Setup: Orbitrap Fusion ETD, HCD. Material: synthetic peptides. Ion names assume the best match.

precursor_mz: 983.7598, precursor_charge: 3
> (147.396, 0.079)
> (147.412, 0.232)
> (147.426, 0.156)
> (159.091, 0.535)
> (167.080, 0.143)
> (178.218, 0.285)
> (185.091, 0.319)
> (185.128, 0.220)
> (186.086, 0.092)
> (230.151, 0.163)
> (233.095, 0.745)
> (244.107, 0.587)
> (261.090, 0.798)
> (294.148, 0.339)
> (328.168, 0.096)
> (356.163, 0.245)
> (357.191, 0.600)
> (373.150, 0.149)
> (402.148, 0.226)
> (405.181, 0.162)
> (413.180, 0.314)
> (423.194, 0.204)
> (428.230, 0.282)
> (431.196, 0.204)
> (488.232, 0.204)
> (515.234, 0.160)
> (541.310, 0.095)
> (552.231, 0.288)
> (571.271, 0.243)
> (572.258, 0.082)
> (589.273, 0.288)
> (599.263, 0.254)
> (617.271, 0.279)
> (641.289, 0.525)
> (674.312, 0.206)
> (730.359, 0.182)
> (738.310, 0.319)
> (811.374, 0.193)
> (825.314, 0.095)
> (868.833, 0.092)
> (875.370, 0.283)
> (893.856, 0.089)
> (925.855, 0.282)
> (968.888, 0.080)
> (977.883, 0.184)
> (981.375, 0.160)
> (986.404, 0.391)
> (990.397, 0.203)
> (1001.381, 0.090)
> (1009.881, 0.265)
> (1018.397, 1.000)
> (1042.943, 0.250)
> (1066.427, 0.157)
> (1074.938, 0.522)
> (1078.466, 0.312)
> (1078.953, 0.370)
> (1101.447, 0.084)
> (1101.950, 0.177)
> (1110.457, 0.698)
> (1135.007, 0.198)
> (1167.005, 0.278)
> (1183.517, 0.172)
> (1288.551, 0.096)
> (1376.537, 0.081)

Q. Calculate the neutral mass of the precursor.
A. 2948.258 Da, obtained as 3 × (m/z − 1.00728).

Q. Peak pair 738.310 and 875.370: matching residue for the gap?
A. The match is histidine (H): gap 137.060, residue mass 137.059.

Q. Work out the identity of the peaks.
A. y2 +M[Oxidation]K at 294.148 | y3 +E at 423.194 | y4 +E at 552.231 | y5 +W at 738.310 | y6 +H at 875.370 | y7 +D at 990.397 | y10 +EEQ at 1376.537 | y13^2 +SGE at 825.314 | y14^2 +S at 868.833 | y15^2 +N at 925.855 | y17^2 +GQ at 1018.397 | y18^2 +L at 1074.938 | y19^2 +A at 1110.457 | y20^2 +I at 1167.005 | y22^2 +GW at 1288.551 | b2 +EM at 261.090 | b4 +IG at 431.196 | b5 +W at 617.271 | b6 +I at 730.359 | y2-CH4SO at 230.151 | y3-H2O at 405.181 | y4-CH4SO at 488.232 | y5-CH4SO at 674.312 | y6-CH4SO at 811.374 | y15-CH4SO^2 at 893.856 | y16-NH3^2 at 981.375 | y17-CH4SO^2 at 986.404 | y17-NH3^2 at 1009.881 | y18-CH4SO^2 at 1042.943 | y18-NH3^2 at 1066.427 | y19-CH4SO^2 at 1078.466 | y19-NH3^2 at 1101.950 | y20-CH4SO^2 at 1135.007 | b3-H2O at 356.163 | b4-H2O at 413.180 | b5-H2O at 599.263 | a2 at 233.095 | a5 at 589.273 | IA internal at 185.128 | GQ internal at 186.086 | GW internal at 244.107 | IGW internal at 357.191 | GWIA internal at 428.230 | immonium W at 159.091 | y19-CH4SO^2 13C at 1078.953

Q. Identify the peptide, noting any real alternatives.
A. EMIGWIALGQNSSGEEEQDHWEEM[Oxidation]K [near certain, 99%]